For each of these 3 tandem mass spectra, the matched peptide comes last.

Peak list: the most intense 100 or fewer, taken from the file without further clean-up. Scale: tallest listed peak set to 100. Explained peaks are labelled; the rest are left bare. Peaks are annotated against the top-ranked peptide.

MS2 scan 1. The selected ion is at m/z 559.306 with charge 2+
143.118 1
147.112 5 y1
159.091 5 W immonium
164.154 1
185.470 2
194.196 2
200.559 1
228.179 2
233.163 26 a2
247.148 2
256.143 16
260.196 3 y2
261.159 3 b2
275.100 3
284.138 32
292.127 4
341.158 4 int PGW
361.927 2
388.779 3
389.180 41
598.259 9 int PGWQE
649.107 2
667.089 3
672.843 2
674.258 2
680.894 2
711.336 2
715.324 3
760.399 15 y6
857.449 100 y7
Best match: FLPGWQEIK (95%)
Backbone bonds with an ion: 4 of 8 | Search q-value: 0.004 | Organism: Homo sapiens

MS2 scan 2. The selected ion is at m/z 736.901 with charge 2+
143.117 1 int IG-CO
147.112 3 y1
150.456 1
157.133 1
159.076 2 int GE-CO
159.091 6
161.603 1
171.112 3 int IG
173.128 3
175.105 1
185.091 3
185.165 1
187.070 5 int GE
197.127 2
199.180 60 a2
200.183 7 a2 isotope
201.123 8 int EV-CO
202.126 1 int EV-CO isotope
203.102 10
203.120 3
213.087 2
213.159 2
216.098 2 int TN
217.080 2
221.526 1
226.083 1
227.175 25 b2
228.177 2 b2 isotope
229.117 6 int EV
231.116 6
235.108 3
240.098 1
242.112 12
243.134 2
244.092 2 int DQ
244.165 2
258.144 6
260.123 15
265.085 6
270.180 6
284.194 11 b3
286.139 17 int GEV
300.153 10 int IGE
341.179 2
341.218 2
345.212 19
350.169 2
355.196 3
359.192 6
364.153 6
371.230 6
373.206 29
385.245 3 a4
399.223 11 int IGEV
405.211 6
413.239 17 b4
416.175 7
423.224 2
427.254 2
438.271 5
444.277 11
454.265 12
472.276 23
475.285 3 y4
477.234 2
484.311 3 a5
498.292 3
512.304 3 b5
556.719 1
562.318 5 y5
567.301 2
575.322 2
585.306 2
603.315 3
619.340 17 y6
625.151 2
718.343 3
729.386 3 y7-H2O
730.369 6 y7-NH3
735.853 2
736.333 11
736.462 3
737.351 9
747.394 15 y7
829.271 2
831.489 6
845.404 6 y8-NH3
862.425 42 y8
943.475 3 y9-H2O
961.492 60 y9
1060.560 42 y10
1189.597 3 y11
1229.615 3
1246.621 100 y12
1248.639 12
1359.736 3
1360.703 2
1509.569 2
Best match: IIGEVVDQGSTNLK (99%)
Backbone bonds with an ion: 10 of 13 | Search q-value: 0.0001 | Organism: Homo sapiens

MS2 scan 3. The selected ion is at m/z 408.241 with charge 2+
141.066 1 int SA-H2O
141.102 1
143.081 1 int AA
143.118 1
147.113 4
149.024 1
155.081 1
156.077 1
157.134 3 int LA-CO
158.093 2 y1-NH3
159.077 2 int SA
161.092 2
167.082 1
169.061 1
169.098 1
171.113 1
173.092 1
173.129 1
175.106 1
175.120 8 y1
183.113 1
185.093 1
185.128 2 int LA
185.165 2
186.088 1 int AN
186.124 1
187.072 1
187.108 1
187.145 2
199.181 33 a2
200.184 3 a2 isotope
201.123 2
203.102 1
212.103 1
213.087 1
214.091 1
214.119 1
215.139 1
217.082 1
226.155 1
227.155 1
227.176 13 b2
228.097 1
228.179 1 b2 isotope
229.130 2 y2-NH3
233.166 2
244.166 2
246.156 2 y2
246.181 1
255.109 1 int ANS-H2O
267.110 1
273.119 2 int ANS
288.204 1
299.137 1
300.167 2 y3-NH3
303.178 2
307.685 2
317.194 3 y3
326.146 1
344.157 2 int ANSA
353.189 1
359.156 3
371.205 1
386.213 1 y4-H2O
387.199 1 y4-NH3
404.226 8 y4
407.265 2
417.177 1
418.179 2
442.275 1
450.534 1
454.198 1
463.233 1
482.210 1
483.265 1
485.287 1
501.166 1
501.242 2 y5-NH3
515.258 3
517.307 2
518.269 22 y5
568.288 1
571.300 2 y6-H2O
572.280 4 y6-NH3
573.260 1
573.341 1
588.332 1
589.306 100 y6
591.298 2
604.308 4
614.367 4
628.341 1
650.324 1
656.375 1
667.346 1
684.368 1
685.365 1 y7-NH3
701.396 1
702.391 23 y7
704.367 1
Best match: LLANSAAR (99%)
Backbone bonds with an ion: 7 of 7 | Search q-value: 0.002 | Organism: Homo sapiens

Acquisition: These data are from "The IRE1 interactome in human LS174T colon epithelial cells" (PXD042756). Species of origin: Homo sapiens. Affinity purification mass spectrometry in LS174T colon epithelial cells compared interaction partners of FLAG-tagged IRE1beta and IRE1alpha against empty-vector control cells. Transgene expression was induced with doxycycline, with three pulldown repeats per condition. Protease for the digest: trypsin. The data come from Q Exactive. Charge deconvolution was applied to those fragments whose charge was readable.